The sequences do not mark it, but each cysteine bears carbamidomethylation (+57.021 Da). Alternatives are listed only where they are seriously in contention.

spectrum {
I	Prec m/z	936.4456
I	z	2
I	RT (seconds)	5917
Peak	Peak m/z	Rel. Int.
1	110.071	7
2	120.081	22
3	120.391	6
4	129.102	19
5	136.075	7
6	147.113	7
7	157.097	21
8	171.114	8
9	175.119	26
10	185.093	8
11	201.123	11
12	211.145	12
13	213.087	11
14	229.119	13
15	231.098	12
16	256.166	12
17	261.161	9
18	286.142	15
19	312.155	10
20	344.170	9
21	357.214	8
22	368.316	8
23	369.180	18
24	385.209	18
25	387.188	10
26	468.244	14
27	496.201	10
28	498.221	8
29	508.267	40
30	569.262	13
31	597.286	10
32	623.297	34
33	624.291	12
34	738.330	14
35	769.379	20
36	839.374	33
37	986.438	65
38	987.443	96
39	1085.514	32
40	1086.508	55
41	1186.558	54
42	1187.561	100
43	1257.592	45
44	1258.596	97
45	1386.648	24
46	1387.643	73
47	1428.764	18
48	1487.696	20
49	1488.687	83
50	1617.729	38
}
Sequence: VGVETEATVFTDDFWR - 0.99
Modified residues: none
Formula: C85H122N20O28
Explained intensity: 47%
Taxon: Toxoplasma gondii
Precursor neutral mass: 1870.877 Da
Order not fixed by the main ion series: V1-G2, F14-W15
Fragment ions: 175.119 = y1 | 508.267 = y3 | 623.297 = y4 | 738.330 = y5 | 839.374 = y6 | 986.438 = y7 | 1085.514 = y8 | 1186.558 = y9 | 1257.592 = y10 | 1386.648 = y11 | 1487.696 = y12 | 157.097 = b2 | 256.166 = b3 | 385.209 = b4 | 344.170 = y2-NH3 | 468.244 = b5-H2O | 597.286 = b6-H2O | 769.379 = b8-H2O | 129.102 = a2 | 357.214 = a4 | 201.123 = internal TV | 213.087 = internal ET-H2O | 229.119 = internal VE | 231.098 = internal ET | 286.142 = internal GVE | 387.188 = internal GVET | 120.081 = F immonium

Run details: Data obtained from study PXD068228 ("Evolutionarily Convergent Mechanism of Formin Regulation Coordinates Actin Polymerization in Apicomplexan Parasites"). Biological source: Toxoplasma gondii ME49. Recorded for this sample: strain: ME49; extract: in-gel tryptic digest. Peptides were produced with trypsin as the protease. Instrument of acquisition: Orbitrap Eclipse.